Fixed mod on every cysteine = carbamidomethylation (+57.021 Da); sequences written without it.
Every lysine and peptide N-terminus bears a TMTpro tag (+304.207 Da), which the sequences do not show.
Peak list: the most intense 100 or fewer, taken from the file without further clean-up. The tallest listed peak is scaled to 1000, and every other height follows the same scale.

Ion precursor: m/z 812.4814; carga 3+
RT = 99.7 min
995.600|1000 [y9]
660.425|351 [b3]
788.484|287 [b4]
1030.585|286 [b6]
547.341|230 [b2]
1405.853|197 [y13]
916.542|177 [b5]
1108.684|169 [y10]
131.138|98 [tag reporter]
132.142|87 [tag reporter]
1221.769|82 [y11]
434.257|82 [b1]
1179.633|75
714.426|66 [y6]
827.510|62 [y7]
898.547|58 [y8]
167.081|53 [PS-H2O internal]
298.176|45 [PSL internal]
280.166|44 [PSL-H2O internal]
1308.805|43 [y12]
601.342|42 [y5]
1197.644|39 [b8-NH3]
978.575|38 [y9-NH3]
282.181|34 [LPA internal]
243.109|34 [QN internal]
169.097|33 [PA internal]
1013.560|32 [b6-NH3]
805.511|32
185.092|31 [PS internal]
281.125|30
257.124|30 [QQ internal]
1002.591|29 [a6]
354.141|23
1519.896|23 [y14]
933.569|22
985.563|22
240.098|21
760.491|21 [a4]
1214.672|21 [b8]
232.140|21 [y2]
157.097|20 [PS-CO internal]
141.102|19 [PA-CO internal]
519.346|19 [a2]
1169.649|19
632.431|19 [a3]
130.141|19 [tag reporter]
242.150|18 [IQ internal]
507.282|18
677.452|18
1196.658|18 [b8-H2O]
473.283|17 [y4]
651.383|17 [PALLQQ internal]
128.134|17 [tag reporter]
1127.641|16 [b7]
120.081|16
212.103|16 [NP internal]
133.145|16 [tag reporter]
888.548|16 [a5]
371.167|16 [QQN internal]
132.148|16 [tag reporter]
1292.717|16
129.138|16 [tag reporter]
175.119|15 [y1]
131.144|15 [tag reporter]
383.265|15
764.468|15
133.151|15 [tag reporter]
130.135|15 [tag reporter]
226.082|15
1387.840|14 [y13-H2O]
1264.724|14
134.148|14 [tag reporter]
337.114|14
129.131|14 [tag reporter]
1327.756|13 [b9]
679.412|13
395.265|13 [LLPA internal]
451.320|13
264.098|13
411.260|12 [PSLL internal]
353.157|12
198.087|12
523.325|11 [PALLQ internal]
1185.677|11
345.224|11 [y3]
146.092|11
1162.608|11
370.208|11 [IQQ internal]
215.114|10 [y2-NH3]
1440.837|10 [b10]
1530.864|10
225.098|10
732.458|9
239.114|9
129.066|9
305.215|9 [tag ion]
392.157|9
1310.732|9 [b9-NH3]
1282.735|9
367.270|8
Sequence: Q[Deamidated]IIQQNPSLLPALLQQIGR, 99%
Modifications: deamidation on Q1 | Theoretical neutral mass: 2434.4232 Da | Explained intensity: 89% | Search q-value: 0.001 | Source protein: UV excision repair protein RAD23 homolog B (Rad23b, Q4KMA2) | Organism: Rattus norvegicus | Residues the ladder does not order: none

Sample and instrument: Species: Rattus norvegicus. Experimental condition: material: hippocampus; time: aged (70 weeks old at start); tmt mix: ethanol gavage and water gavage rats; fraction: 15. The protease used was trypsin. Mass spectrometer used: Q Exactive HF.